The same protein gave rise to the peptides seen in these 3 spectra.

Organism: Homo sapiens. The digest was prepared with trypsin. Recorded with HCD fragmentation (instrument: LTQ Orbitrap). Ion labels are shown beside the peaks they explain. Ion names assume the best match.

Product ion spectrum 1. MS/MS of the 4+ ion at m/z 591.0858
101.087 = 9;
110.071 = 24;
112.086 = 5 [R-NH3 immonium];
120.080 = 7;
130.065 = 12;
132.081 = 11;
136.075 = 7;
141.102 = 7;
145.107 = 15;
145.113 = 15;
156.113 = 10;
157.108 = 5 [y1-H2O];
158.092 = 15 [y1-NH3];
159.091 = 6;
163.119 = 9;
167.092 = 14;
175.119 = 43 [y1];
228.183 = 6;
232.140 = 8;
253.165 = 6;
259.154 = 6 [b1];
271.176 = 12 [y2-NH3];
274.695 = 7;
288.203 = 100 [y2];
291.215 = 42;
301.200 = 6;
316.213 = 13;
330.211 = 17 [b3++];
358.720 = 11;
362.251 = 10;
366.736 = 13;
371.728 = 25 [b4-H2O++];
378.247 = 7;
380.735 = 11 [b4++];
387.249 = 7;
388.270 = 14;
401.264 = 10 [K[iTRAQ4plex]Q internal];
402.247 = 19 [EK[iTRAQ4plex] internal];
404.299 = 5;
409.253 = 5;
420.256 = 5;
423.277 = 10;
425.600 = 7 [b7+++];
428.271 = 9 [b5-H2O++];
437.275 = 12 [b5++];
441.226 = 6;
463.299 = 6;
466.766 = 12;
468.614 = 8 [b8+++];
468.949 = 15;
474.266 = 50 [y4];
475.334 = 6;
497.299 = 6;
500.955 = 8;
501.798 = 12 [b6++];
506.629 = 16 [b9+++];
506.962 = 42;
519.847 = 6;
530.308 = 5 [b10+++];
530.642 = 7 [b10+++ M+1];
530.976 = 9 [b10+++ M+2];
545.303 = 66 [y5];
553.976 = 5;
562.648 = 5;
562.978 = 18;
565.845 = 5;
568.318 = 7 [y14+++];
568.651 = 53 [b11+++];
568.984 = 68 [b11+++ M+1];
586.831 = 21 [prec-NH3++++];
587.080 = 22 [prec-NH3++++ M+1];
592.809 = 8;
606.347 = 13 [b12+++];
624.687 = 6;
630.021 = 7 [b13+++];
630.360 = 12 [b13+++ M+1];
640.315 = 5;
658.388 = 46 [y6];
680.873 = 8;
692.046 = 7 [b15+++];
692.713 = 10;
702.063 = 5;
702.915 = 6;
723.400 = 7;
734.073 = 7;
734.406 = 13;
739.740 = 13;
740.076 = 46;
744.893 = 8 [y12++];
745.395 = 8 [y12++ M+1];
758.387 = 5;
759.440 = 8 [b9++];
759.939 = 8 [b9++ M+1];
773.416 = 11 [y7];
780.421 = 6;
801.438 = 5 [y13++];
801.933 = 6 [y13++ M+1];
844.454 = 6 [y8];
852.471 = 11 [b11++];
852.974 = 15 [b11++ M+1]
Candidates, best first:
  [iTRAQ4plex]-NK[iTRAQ4plex]QTLEK[iTRAQ4plex]ENADLAGELR (0.99)

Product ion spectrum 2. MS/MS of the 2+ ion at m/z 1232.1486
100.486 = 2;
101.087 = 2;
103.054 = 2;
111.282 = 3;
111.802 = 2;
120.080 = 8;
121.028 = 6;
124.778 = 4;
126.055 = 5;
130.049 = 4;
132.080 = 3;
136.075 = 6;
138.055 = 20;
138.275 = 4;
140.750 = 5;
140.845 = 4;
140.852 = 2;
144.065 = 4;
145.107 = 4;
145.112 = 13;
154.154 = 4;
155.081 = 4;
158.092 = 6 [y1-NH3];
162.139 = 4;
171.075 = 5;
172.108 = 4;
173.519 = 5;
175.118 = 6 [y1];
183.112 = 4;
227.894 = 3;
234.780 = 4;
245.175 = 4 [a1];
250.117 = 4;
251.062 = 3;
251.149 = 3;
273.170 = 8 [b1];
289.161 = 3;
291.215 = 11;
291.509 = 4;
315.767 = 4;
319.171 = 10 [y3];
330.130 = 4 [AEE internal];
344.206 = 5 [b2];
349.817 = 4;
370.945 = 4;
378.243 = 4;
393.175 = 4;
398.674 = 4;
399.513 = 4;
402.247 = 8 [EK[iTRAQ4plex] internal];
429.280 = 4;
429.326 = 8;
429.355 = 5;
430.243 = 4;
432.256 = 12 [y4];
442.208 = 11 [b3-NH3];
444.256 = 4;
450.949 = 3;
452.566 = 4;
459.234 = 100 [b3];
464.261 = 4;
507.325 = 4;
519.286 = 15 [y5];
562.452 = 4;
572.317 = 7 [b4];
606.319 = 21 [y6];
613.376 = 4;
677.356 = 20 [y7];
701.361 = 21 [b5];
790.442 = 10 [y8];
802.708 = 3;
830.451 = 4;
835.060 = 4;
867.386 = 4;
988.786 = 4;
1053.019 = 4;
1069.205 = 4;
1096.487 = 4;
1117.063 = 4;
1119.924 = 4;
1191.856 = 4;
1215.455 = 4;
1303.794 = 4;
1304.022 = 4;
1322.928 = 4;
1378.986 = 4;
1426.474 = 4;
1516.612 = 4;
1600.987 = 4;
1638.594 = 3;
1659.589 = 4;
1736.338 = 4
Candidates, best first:
  [iTRAQ4plex]-QADLEK[iTRAQ4plex]EELAEELASSLSGR (0.99)

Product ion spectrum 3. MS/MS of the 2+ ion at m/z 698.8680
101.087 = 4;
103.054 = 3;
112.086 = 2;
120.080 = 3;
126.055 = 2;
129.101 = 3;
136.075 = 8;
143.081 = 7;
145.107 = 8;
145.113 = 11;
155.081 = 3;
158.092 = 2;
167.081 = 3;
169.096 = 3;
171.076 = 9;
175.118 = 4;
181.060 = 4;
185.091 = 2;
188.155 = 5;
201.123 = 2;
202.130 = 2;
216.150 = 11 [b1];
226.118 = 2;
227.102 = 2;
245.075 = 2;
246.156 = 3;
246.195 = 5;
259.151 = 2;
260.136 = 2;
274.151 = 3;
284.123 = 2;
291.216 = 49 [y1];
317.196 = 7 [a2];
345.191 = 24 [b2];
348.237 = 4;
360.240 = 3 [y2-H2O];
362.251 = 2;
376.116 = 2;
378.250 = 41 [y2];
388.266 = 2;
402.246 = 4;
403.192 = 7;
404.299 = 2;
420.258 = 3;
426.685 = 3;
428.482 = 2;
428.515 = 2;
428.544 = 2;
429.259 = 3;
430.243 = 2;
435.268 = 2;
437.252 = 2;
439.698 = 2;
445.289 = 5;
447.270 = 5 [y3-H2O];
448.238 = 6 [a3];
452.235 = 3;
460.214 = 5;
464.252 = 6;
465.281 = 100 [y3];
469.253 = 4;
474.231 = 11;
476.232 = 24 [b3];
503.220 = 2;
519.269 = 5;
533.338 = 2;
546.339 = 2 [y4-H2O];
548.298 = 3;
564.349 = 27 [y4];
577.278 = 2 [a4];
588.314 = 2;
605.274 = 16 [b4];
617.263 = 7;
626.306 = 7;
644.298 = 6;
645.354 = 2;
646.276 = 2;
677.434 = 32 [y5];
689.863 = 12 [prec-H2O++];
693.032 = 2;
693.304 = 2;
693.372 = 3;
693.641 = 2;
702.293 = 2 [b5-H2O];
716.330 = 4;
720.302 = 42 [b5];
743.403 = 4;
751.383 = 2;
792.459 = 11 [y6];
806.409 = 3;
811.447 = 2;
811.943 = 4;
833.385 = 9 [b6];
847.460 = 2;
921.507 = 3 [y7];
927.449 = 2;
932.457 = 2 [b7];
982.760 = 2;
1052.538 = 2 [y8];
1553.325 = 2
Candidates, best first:
  [iTRAQ4plex]-AEMEDLVSSK[iTRAQ4plex] (0.99)

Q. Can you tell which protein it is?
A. Myosin-11 (MYH11, P35749).